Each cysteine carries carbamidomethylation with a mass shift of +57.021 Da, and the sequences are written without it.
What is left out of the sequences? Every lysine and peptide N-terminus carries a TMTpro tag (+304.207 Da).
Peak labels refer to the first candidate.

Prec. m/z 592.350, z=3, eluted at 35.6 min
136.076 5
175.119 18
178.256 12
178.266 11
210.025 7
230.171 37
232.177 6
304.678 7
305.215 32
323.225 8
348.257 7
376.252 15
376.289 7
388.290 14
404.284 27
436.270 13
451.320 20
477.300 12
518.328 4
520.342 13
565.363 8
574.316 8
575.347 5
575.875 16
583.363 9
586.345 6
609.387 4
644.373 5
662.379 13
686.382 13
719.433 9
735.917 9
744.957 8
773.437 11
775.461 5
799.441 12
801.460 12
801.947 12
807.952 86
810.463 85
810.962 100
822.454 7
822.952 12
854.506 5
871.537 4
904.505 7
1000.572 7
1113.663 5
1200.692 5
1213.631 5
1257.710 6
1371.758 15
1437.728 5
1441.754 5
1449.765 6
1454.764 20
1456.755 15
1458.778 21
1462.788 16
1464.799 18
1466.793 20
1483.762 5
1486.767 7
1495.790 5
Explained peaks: 175.119 (y1) | 871.537 (y4) | 436.270 (y4²⁺) | 1000.572 (y5) | 1113.663 (y6) | 1200.692 (y7) | 1257.710 (y8) | 1371.758 (y9) | 686.382 (y9²⁺) | 404.284 (b1) | 518.328 (b2) | 575.347 (b3) | 662.379 (b4) | 775.461 (b5) | 904.505 (b6) | 719.433 (b8²⁺) | 854.506 (y4-NH3) | 644.373 (b4-H2O) | 376.289 (a1) | 586.345 (parent-H2O³⁺) | 136.076 (imm. Y) | 305.215 (whole tag)
Suggested sequence: VNGSLETKYR
Conf.: secure
Formula: C66[13C]14H133N17[15N]4O23 | Monoisotopic mass: 1774.0234 Da | Intensity explained: 23% | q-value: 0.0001 | Protein: Non-selective voltage-gated ion channel VDAC1 (Vdac1, Q60932) | Position in protein: 67-76 | Taxon: Mus musculus | Measured neutral mass: 1774.028 Da | Residues the ladder does not order: T7-K8

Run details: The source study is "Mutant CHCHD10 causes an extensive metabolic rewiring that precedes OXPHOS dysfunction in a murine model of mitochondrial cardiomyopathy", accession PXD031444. Organism(s): Mus musculus. Recorded for this sample: material: heart. Protease: trypsin. The peptide ions were fragmented by HCD; the mass spectrometer was Orbitrap Fusion Lumos.